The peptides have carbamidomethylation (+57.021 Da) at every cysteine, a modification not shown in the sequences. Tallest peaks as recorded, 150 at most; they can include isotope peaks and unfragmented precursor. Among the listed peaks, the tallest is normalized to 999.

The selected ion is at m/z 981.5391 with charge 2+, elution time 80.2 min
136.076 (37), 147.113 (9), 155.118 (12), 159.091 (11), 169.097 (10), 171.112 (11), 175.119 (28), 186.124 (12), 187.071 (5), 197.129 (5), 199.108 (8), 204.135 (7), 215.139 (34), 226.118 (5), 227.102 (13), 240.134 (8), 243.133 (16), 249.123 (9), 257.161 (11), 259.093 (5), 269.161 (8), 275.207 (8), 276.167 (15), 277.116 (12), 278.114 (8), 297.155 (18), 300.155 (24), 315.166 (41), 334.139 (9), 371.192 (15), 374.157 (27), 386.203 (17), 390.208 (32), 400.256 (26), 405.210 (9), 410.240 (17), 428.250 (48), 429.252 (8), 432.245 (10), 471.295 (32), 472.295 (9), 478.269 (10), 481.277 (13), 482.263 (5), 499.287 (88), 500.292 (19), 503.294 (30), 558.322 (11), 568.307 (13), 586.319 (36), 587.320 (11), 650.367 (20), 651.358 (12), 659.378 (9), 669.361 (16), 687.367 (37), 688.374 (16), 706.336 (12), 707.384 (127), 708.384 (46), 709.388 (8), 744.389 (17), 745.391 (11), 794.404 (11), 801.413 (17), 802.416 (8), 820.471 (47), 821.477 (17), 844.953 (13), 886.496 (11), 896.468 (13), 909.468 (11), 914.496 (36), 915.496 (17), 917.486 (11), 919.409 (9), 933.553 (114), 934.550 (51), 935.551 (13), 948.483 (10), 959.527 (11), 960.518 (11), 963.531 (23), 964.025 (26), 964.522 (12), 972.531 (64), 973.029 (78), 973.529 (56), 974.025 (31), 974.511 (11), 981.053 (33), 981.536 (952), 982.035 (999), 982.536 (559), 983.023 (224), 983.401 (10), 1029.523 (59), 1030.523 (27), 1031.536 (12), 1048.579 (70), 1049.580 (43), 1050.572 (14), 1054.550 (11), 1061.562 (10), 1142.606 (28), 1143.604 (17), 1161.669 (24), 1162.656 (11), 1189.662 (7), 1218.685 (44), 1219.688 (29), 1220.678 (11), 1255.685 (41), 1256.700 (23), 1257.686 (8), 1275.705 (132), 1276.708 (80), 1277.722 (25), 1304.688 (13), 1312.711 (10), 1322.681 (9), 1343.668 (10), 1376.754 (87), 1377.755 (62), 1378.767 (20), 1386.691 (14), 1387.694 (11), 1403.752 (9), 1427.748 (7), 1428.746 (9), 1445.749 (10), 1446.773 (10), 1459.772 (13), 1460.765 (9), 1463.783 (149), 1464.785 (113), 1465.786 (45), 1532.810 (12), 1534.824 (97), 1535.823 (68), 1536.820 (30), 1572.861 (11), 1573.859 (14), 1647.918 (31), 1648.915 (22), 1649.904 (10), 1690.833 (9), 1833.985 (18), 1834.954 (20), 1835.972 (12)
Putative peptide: KGELASTGGIDLIGFINTR (99%)
Bonds covered: 18 of 18
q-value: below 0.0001
Protein: Glucose-methanol-choline oxidoreductase N-terminal domain-containing protein (A0A7M7IUA2)
Residues: 465-483
Species: Nasonia vitripennis
Observed mass: 1961.064 Da
Order taken from the database: none
Fragment assignments: 169.097: b2-NH3, 171.112: int. GI, 175.119: y1, 186.124: b2, 187.071: int. GE, 215.139: int. EL-CO, 243.133: int. EL, 276.167: y2, 297.155: b3-H2O, 300.155: int. GEL, 315.166: b3, 371.192: int. GELA, 390.208: y3, 400.256: a4, 410.240: b4-H2O, 428.250: b4, 429.252: b4 isotope, 471.295: a5, 472.295: a5 isotope, 481.277: b5-H2O, 482.263: b5-NH3, 499.287: b5, 500.292: b5 isotope, 503.294: y4, 558.322: a6, 568.307: b6-H2O, 586.319: b6, 587.320: b6 isotope, 650.367: y5, 669.361: b7-H2O, 687.367: b7, 688.374: b7 isotope, 707.384: y6, 708.384: y6 isotope, 709.388: y6 2nd isotope, 744.389: b8, 745.391: b8 isotope, 801.413: b9, 802.416: b9 isotope, 820.471: y7, 821.477: y7 isotope, 886.496: a10, 914.496: b10, 915.496: b10 isotope, 917.486: y18++, 933.553: y8, 934.550: y8 isotope, 935.551: y8 2nd isotope, 972.531: precursor-H2O++, 973.029: precursor-H2O++ isotope, 973.529: precursor-H2O++ 2nd isotope, 974.025: precursor-H2O++ 3rd isotope, 981.536: precursor++, 982.035: precursor++ isotope, 982.536: precursor++ 2nd isotope, 1029.523: b11, 1030.523: b11 isotope, 1048.579: y9, 1049.580: y9 isotope, 1142.606: b12, 1143.604: b12 isotope, 1161.669: y10, 1218.685: y11, 1219.688: y11 isotope, 1255.685: b13, 1257.686: y12-H2O, 1275.705: y12, 1276.708: y12 isotope, 1277.722: y12 2nd isotope, 1312.711: b14, 1376.754: y13, 1377.755: y13 isotope, 1378.767: y13 2nd isotope, 1459.772: b15, 1460.765: b15 isotope, 1463.783: y14, 1464.785: y14 isotope, 1465.786: y14 2nd isotope, 1534.824: y15, 1535.823: y15 isotope, 1536.820: y15 2nd isotope, 1572.861: b16, 1573.859: b16 isotope, 1647.918: y16, 1648.915: y16 isotope, 1649.904: y16 2nd isotope, 1833.985: y18

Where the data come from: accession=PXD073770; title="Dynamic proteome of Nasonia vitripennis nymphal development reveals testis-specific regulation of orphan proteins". Derived from Nasonia vitripennis. Proteomic profiling of heads, legs and testes of Nasonia vitripennis males across four successive pupal stages (white, red-eyed white, bicolor, black nymph), with a focus on testis differentiation. Each tissue and stage was sampled as three independent pools of 64 wasps. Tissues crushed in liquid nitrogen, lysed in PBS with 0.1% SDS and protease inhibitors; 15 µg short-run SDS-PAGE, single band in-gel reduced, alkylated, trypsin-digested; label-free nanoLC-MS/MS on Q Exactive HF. Proteins were proteolysed with trypsin. Note that the instrument was Q Exactive HF.